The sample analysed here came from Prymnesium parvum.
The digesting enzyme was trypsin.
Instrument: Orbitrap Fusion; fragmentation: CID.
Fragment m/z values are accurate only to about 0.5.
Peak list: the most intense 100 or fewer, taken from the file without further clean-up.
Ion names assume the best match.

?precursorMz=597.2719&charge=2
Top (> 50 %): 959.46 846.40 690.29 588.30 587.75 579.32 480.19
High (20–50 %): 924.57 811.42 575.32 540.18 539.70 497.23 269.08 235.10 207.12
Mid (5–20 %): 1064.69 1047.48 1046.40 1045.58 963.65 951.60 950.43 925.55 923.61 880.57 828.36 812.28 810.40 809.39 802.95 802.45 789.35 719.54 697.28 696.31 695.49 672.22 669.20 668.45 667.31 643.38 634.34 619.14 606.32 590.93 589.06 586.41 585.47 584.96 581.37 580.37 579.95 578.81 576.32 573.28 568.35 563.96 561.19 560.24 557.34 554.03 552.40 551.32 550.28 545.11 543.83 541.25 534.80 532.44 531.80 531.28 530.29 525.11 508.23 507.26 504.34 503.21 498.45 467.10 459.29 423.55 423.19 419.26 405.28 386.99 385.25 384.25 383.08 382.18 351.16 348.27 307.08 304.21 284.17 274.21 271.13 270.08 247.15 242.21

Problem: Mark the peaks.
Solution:
846.40: y7
588.30: precursor-H2O 2+
480.19: y8 2+
690.29: y5
959.46: y8
207.12: a2
575.32: y4
235.10: b2
789.35: y6
504.34: b5
557.34: y4-H2O
1047.48: b9
405.28: b4
348.27: b3
284.17: y2
554.03: y9 2+
828.36: y7-H2O
576.32: y4 isotope

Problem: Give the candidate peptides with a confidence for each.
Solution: SFLGVDC[+57.0215]MHK
Est. probability: 99%

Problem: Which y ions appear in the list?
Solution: y2, y4, y5, y6, y7, y8 and y9.